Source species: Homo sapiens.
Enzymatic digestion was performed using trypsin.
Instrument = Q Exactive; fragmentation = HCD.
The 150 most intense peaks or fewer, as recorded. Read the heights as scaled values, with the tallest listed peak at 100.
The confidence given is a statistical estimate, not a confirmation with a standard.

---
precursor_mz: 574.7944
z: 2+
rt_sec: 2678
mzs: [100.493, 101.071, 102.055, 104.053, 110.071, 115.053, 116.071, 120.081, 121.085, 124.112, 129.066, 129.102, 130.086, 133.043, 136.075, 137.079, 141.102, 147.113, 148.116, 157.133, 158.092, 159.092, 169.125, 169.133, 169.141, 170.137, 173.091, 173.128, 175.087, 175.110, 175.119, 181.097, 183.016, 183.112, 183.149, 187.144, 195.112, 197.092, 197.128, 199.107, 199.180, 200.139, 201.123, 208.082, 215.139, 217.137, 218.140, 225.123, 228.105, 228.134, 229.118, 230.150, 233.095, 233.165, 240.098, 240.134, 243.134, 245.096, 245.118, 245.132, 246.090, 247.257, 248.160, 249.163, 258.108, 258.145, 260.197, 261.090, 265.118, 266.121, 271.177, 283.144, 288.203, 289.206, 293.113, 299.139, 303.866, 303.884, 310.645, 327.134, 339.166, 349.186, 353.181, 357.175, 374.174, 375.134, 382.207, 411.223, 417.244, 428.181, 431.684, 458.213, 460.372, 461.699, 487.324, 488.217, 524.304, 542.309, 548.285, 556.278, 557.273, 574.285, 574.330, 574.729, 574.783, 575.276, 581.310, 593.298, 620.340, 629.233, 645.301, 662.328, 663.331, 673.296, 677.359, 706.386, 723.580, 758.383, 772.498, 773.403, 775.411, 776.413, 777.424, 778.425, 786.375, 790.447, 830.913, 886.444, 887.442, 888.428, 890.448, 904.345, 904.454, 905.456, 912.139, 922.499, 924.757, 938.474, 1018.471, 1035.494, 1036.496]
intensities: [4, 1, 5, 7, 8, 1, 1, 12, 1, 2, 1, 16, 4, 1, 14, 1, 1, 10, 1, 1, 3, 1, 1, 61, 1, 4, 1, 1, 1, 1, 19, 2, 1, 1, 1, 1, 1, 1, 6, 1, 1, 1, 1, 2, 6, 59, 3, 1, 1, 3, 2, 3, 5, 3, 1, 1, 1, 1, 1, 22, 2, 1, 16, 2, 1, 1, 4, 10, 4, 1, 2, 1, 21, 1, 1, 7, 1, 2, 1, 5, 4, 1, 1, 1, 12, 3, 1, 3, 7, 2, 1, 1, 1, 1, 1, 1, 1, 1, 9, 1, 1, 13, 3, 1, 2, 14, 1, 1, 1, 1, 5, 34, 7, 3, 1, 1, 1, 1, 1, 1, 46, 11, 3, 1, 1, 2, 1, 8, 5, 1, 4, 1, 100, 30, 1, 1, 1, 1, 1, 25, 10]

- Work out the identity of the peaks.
  175.119,y1 +R
288.203,y2 +I
417.244,y3 +E
548.285,y4 +M
662.328,y5 +N
775.411,y6 +L
904.454,y7 +E
1035.494,y8 +M
245.132,b2 +LM
374.174,b3 +E
158.092,y1-NH3
271.177,y2-NH3
645.301,y5-NH3
758.383,y6-NH3
886.444,y7-H2O
1018.471,y8-NH3
217.137,a2
200.139,int(LN-CO)
215.139,int(EL-CO)
225.123,int(EL-H2O)
228.134,int(LN)
233.095,int(ME-CO)
243.134,int(EL)
246.090,int(NM)
261.090,int(ME)
339.166,int(ELN-H2O)
357.175,int(ELN)
375.134,int(NME)
488.217,int(MELN)
102.055,imm E
104.053,imm M
218.140,a2 isotope
289.206,y2 isotope
663.331,y5 isotope
776.413,y6 isotope
887.442,y7-H2O isotope
905.456,y7 isotope
1036.496,y8 isotope

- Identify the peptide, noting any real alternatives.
  LMELNMEIR (confidence 99%)

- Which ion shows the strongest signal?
  m/z 904.454 is due to y7, that is, the last 7 residues (ELNMEIR), charge 1+.

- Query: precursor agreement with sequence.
  Calculated m/z: 574.7938; error: +1.1 ppm.